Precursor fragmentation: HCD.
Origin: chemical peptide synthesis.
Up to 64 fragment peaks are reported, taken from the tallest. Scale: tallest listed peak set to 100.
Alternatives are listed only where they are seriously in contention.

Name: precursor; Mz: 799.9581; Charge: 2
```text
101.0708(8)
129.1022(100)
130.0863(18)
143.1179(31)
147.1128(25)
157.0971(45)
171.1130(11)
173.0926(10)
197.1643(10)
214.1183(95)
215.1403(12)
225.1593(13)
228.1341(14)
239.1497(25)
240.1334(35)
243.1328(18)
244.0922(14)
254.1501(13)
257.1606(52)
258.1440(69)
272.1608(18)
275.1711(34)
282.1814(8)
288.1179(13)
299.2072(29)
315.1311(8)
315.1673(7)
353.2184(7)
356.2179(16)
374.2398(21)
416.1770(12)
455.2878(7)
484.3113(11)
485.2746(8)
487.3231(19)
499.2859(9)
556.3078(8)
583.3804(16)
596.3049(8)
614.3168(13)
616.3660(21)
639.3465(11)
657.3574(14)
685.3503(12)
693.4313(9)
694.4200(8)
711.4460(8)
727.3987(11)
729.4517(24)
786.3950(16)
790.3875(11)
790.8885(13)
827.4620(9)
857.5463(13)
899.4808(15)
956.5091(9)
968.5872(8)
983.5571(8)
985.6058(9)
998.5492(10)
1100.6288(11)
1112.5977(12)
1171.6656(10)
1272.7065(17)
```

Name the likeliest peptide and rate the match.
GVGLTADQKLELVQK
Estimated probability: 99%
Other possibilities: none found

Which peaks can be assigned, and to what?
129.1022: a2
214.1183: b3
258.1440: y2-NH3
257.1606: y2-H2O
157.0971: b2
275.1711: y2
143.1179: int. GL-CO
147.1128: y1
729.4517: y6
374.2398: y3
616.3660: y5
487.3231: y4
243.1328: int. LE
130.0863: y1-NH3
272.1608: int. GLT
1272.7065: y11
356.2179: int. LEL
244.0922: int. DQ
228.1341: int. VQ
254.1501: int. GLT-H2O
857.5463: y7
288.1179: int. TAD
614.3168: b7
1112.5977: b11
416.1770: int. TADQ
215.1403: int. LT
484.3113: int. KLEL
171.1130: int. GL
1100.6288: y9
173.0926: int. TA
1171.6656: y10
499.2859: b6
985.6058: y8
315.1311: int. ADQ
596.3049: b7-H2O
711.4460: y6-H2O
968.5872: y8-NH3
485.2746: int. DQKL
983.5571: b10
101.0708: immonium Q
455.2878: int. LELV

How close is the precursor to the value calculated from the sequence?
The error is -1.4 ppm relative to the theoretical m/z of 799.9592.